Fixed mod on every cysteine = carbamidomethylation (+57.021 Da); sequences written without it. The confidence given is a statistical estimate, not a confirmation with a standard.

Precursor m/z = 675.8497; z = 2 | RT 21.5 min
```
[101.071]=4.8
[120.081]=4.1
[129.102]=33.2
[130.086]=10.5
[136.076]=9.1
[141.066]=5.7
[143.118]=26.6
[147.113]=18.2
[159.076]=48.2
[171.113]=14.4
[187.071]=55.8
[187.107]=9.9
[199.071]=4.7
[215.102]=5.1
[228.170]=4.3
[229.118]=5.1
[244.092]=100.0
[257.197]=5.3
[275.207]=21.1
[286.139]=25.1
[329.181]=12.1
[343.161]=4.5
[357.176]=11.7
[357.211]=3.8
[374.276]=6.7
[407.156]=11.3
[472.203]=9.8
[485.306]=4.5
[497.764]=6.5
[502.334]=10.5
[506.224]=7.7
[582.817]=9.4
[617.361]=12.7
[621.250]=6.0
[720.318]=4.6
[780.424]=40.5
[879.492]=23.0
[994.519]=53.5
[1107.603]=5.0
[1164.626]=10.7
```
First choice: DAGLDVYDQVKK
Posterior probability: 0.99
Competing matches: none
Mods: none
Backbone bonds with an ion: 10 of 11
From protein: GGGtGRT protein (RIL182_01792, C7GFG3)
Residues: 35-46
Measured neutral mass: 1349.685 Da
Residues whose order the peaks leave open: D1-A2
Identified fragments: y1 = 147.113, y2 = 275.207, y3 = 374.276, y4 = 502.334, y5 = 617.361, y6 = 780.424, y7 = 879.492, y8 = 994.519, y8++ = 497.764, y9 = 1107.603, y10 = 1164.626, y10++ = 582.817, b2 = 187.071, b3 = 244.092, b4 = 357.176, b5 = 472.203, y1-H2O = 129.102, y1-NH3 = 130.086, y2-H2O = 257.197, y4-NH3 = 485.306, a2 = 159.076, a4 = 329.181, GL-CO internal = 143.118, GL internal = 171.113, DV-CO internal = 187.107, DV internal = 215.102, VK internal = 228.170, LD internal = 229.118, GLD internal = 286.139, DQV internal = 343.161, YDQ internal = 407.156, VYDQ internal = 506.224, Imm-Q = 101.071, Imm-Y = 136.076

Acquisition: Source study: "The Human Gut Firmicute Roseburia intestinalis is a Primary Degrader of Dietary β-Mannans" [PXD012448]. This one is from Roseburia intestinalis L1-82. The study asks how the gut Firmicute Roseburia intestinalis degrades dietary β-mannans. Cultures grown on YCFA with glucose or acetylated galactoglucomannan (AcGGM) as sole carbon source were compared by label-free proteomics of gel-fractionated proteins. Conditions of this sample: strain: L1-82; genome: PRJNA30005; medium: YCFA with 0.5% glucose; time: mid-exponential phase. The peptides result from digestion with trypsin. Fragmentation was carried out by HCD, with Q Exactive as the instrument.